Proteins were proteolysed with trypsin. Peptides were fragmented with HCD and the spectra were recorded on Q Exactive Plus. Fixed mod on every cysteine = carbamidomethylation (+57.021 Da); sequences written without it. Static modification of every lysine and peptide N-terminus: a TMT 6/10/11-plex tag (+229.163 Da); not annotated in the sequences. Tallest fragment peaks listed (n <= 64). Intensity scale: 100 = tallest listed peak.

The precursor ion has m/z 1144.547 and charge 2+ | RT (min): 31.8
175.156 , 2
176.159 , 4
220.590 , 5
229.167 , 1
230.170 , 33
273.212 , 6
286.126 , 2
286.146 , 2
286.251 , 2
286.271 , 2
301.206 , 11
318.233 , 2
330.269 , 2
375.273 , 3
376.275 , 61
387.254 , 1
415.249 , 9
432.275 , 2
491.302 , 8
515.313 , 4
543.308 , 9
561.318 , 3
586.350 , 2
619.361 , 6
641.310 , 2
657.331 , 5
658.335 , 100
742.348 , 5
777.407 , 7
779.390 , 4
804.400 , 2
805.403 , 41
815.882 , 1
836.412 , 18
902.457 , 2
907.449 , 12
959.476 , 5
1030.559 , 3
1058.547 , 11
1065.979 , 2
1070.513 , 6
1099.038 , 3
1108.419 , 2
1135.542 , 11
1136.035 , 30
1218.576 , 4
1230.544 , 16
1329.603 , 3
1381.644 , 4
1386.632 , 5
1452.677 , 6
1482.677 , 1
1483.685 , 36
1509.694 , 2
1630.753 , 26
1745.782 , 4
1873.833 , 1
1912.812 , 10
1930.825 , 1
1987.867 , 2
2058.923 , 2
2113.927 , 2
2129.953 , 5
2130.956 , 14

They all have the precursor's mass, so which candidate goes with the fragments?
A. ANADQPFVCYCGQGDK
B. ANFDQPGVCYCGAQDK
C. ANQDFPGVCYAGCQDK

The answer is C. Matched b and y ion counts: 7 for A, 21 for B and 30 for C.

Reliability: 0.99
Assigned peaks: 230.170: cleaved tag | 273.212: a(1) | 301.206: b(1) | 376.275: y(1) | 387.254: a(2) | 415.249: b(2) | 491.302: y(2) | 515.313: a(3) | 543.308: b(3) | 619.361: y(3) | 641.310: b(4)-NH3 | 658.335: b(4) | 742.348: y(11)²⁺ | 777.407: a(5) | 779.390: y(4) | 805.403: b(5) | 815.882: y(12)²⁺ | 836.412: y(5) | 902.457: b(6) | 907.449: y(6) | 959.476: b(7) | 1058.547: b(8) | 1070.513: y(7) | 1135.542: precursor-H2O²⁺ | 1136.035: precursor-NH3²⁺ | 1218.576: b(9) | 1230.544: y(8) | 1329.603: y(9) | 1381.644: b(10) | 1386.632: y(10) | 1452.677: b(11) | 1483.685: y(11) | 1509.694: b(12) | 1630.753: y(12) | 1745.782: y(13) | 1873.833: y(14) | 1912.812: b(15) | 1987.867: y(15)